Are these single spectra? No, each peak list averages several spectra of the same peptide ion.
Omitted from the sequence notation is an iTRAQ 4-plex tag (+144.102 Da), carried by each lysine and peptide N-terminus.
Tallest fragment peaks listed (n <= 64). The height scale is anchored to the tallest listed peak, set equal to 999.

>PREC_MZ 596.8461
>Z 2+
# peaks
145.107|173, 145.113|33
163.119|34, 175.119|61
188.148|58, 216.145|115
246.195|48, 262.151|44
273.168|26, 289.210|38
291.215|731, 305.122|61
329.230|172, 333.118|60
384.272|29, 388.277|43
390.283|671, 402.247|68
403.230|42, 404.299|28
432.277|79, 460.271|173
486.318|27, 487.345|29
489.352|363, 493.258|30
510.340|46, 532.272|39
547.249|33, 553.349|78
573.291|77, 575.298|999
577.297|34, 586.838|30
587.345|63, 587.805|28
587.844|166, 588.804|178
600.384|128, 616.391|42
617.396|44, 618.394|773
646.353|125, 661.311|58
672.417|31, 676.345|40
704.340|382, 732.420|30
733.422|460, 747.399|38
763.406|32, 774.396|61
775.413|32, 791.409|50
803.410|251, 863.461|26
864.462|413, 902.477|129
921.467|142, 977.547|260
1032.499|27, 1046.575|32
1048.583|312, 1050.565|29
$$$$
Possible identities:
1. ALMDEVVK [near certain, 99%]
Molecular formula: C47[13C]6H93N11[15N]2O15S | Monoisotopic mass: 1191.6777 Da | Intensity explained: 73% | Order not fixed by the main ion series: none
Assigned peaks:
tag ion: 145.107
a1: 188.148
b1: 216.145
y1: 291.215
b2: 329.230
y2: 390.283
a3: 432.277
b3: 460.271
y3: 489.352
b4: 575.298
parent-H2O 2+: 587.844
y4-H2O: 600.384
y4: 618.394
a5: 676.345
b5: 704.340
y5: 733.422
a6: 775.413
b6: 803.410
y6: 864.462
b7: 902.477
y7: 977.547

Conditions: Organism: Plasmodium falciparum. The method of fragmentation was HCD.